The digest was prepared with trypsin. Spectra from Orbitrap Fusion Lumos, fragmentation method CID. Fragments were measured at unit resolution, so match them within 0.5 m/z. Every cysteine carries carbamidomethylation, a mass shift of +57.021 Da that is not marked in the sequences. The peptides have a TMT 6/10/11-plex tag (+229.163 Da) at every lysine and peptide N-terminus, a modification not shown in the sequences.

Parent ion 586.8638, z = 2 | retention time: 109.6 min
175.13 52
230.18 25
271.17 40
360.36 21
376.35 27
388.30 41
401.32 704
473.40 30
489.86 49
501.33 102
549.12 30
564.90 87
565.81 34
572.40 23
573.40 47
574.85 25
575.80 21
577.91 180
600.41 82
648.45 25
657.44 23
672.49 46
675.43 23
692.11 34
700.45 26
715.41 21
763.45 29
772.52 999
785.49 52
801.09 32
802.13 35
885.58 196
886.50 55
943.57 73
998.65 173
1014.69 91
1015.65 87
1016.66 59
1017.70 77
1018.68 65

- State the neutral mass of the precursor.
  1171.713 Da, obtained as 2 × (m/z − 1.00728).

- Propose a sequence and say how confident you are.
  1. GTLVGDILR, probability 99%

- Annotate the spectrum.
  175.13 → y1
401.32 → y3
573.40 → y5
672.49 → y6
785.49 → y7
388.30 → b2
501.33 → b3
600.41 → b4
657.44 → b5
772.52 → b6
885.58 → b7
998.65 → b8
271.17 → y2-NH3
360.36 → a2
473.40 → a3
572.40 → a4
577.91 → precursor-H2O++

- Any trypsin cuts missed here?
  Missed sites: 0.

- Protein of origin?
  Protein arginine methyltransferase NDUFAF7, mitochondrial (NDUFAF7, Q7L592), residues 128 to 136.

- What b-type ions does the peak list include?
  b2, b3, b4, b5, b6, b7 and b8.

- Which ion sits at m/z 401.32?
  m/z 401.32 corresponds to y3, i.e. the last 3 residues (ILR), charge 1+.